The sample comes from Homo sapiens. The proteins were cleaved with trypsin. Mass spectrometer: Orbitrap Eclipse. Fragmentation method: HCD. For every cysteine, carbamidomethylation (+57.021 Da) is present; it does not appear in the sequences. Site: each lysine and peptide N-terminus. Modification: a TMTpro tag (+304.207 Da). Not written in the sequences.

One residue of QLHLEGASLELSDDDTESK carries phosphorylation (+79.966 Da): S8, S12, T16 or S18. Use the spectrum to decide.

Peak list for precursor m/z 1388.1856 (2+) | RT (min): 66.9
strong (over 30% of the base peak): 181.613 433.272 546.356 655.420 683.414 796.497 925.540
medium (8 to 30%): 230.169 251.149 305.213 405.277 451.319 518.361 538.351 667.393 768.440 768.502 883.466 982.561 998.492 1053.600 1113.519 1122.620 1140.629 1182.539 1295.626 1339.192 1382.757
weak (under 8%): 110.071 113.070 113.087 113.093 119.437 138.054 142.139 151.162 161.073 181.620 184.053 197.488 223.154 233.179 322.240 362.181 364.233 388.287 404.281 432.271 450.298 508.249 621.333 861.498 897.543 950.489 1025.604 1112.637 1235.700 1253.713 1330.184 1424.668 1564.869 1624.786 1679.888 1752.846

It sits on S12: QLHLEGASLELS(+79.97)DDDTESK. A fit to b8 at 1140.629, b9 at 1253.713 and b10 at 1382.757 is obtained with S12 and not with S8. The signal assigned to y4 at 768.440, y5 at 883.466 and y6 at 998.492 is compatible with S12 and not with T16. Evidence: y2 at 538.351, y4 at 768.440 and y5 at 883.466. Fits S12. Does not fit S18.

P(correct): 99%
Assigned peaks: b1 = 433.272 | b3 = 683.414 | b2 = 546.356 | b5 = 925.540 | a3 = 655.420 | b4 = 796.497 | y1 = 451.319 | intact tag = 305.213 | y2 = 538.351 | y4 = 768.440 | precursor-H3PO4(2+) = 1339.192 | b6 = 982.561 | y5 = 883.466 | b8-H2O = 1122.620 | a2 = 518.361 | a1 = 405.277 | b7 = 1053.600 | b10 = 1382.757 | internal LH = 251.149 | y8-H3PO4 = 1182.539 | a4 = 768.502 | y9-H3PO4 = 1295.626 | y6 = 998.492 | y3 = 667.393 | y7 = 1113.519 | b8 = 1140.629 | immonium H = 110.071 | a7 = 1025.604 | b9-H2O = 1235.700 | y10-H3PO4 = 1424.668 | a5 = 897.543 | y14-H3PO4 = 1752.846 | y12-H3PO4 = 1624.786 | b9 = 1253.713 | internal LH-CO = 223.154 | internal LHL = 364.233 | b13-H3PO4 = 1679.888 | b12-H3PO4 = 1564.869 | a8 = 1112.637